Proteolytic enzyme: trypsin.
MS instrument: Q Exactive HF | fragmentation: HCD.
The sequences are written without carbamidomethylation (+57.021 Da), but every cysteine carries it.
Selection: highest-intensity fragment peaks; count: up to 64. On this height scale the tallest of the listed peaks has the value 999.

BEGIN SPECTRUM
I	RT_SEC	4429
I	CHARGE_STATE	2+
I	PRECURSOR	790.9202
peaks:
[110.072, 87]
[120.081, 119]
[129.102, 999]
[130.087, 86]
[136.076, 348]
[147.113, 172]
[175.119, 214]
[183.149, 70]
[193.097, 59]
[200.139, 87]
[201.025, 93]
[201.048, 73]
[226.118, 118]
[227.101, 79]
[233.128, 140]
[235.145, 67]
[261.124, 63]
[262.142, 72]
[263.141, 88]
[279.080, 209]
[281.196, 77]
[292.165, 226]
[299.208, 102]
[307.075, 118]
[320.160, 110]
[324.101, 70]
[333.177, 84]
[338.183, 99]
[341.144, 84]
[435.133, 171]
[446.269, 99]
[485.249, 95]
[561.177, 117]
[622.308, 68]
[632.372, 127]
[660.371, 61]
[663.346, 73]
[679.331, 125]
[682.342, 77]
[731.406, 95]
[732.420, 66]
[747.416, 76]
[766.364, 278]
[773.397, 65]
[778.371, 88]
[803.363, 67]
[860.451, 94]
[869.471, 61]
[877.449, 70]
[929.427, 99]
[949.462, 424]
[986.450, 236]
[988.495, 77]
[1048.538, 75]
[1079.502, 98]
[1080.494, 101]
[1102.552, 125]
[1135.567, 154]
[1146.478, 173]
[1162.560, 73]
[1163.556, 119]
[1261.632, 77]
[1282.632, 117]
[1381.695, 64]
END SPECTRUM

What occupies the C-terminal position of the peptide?
K (lysine).

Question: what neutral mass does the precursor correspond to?
From (m/z − 1.00728) × 2 we get 1579.826 Da.

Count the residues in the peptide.
The peptide has 14 residues.

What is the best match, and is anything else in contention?
KAVFSVPNEYLADK
Assignment confidence: 99%

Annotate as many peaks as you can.
120.081: imm. F | 129.102: y1-H2O | 130.087: y1-NH3 | 136.076: imm. Y | 147.113: y1 | 200.139: b2 | 262.142: y2 | 281.196: b3-H2O | 299.208: b3 | 333.177: y3 | 341.144: int. PNE | 446.269: b4 | 632.372: b6 | 682.342: y12-H2O++ | 949.462: y8 | 1048.538: y9 | 1135.567: b10 | 1282.632: y11 | 1381.695: y12

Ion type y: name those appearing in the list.
y1, y2, y3, y8, y9, y11 and y12.